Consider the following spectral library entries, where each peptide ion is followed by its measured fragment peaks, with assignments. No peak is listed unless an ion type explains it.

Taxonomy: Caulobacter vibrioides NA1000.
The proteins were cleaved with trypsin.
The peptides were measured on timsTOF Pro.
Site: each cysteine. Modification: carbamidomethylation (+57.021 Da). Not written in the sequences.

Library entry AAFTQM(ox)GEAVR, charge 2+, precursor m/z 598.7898
274.190 <10.5> y2
454.214 <17.8> y8^2
501.242 <27.3> b5-H2O
519.252 <55.3> b5
527.746 <17.8> y9^2
531.286 <35.6> y5
614.324 <35.6> y6-CH4SO
678.326 <100.0> y6
742.384 <47.1> y7-CH4SO
806.388 <75.8> y7
843.429 <22.1> y8-CH4SO
907.432 <67.3> y8
1054.509 <17.0> y9
Assignment confidence: 99%

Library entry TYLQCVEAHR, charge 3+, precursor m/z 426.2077
237.127 <26.5> a2
242.150 <16.8> int LQ
265.118 <16.8> b2
295.153 <9.8> y2-NH3
312.175 <13.4> y2
377.180 <12.8> y6-H2O^2
383.215 <99.4> y3
402.179 <10.8> int LQC
405.214 <10.2> int YLQ
441.201 <19.6> y7-H2O^2
441.693 <18.6> y7-NH3^2
494.249 <26.3> y4-H2O
512.256 <100.0> y4
611.327 <63.9> y5
771.364 <31.5> y6
882.389 <19.2> y7-NH3
Assignment confidence: 99%